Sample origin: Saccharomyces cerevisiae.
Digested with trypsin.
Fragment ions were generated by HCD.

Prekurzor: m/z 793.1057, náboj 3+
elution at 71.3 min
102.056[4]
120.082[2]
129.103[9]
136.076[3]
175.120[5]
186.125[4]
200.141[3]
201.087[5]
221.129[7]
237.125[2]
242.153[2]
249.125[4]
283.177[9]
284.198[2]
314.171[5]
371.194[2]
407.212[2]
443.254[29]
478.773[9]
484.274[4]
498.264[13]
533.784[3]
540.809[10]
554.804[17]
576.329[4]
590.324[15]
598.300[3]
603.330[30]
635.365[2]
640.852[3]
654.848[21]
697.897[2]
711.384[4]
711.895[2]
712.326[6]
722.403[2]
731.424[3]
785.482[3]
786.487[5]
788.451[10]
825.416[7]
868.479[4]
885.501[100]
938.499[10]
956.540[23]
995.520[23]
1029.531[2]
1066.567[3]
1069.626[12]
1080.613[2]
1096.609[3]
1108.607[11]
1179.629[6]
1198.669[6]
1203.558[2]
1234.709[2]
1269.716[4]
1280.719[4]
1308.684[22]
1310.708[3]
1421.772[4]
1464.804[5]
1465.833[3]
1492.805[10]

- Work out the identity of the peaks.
  y8 (885.50), y5 (603.33), y8 2+ (443.25), y9 (956.54), b9 (995.52), b12 (1308.68), b12 2+ (654.85), b10 2+ (554.80), b11 2+ (590.32), b9 2+ (498.26), y10 (1069.63), b10 (1108.61), b8 (938.50), y7 (788.45), b14 (1492.81), PGK internal (283.18), y9 2+ (478.77), b7 (825.42), b11 (1179.63), b6 (712.33), y11 (1198.67), AE internal (201.09), a14 (1464.80), LAE internal (314.17), y1 (175.12), imm E (102.06), GK internal (186.13), y8-NH3 (868.48), b13 (1421.77), y12 (1269.72), b13 2+ (711.38), y6 (731.42), ILG internal (284.20), GLA internal (242.15), y3 (407.21), a10 (1080.61), GLAE internal (371.19), y14-NH3 2+ (711.90)

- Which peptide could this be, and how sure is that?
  {"PDDRIDILGLAELAPGKPVTMR": 0.99}